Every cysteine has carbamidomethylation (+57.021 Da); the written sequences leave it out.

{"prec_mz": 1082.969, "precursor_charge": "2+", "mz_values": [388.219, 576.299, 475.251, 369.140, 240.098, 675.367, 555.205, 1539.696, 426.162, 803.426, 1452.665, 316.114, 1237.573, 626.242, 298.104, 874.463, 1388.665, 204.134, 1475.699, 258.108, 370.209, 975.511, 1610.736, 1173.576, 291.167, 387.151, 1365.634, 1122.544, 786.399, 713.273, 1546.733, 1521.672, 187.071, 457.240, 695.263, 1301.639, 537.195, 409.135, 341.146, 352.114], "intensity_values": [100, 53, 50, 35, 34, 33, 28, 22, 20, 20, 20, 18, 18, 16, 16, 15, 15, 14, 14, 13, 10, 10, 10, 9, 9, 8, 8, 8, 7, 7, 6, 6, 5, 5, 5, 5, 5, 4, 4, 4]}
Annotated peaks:
| m/z | ion |
|---|---|
| 187.071 | int EG |
| 204.134 | y2 |
| 240.098 | b2 |
| 258.108 | int QE |
| 291.167 | y3 |
| 298.104 | int EGE-H2O |
| 316.114 | int EGE |
| 341.146 | a3 |
| 352.114 | b3-NH3 |
| 369.140 | b3 |
| 370.209 | y4-H2O |
| 387.151 | int EGEA |
| 388.219 | y4 |
| 409.135 | b4-NH3 |
| 426.162 | b4 |
| 457.240 | y5-H2O |
| 475.251 | y5 |
| 537.195 | b5-H2O |
| 555.205 | b5 |
| 576.299 | y6 |
| 626.242 | b6 |
| 675.367 | y7 |
| 695.263 | b7-H2O |
| 713.273 | b7 |
| 786.399 | y8-NH3 |
| 803.426 | y8 |
| 874.463 | y9 |
| 975.511 | y10 |
| 1122.544 | y11 |
| 1173.576 | y12-CH4SO |
| 1237.573 | y12 |
| 1301.639 | y13-CH4SO |
| 1365.634 | y13 |
| 1388.665 | y14-CH4SO |
| 1452.665 | y14 |
| 1475.699 | y15-CH4SO |
| 1521.672 | y15-H2O |
| 1539.696 | y15 |
| 1546.733 | y16-CH4SO |
| 1610.736 | y16 |
Interpretation: [Gln->pyro-Glu]-QQEGEASSQDM[Oxidation]TAQVTSPSGK (confidence 99%)
Modifications: cyclisation to pyroglutamate on the N-terminus and oxidation on M11
Formula: C85H137N25O39S
Monoisotopic mass: 2163.9226 Da
Intensity explained: 100%
Backbone bonds with an ion: 18 of 20
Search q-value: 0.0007
Neutral mass: 2163.923 Da

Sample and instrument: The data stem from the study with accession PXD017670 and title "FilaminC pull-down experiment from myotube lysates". Species in the dataset: Homo sapiens and Mus musculus. Conditions of this sample: strain: C2 myotubes; material: myotube lysate pull-down eluate (gel band). Proteins were subjected to digestion with trypsin. Measured on Q Exactive. Multiply charged fragments may be listed at their singly charged m/z, since the data were charge-deconvoluted.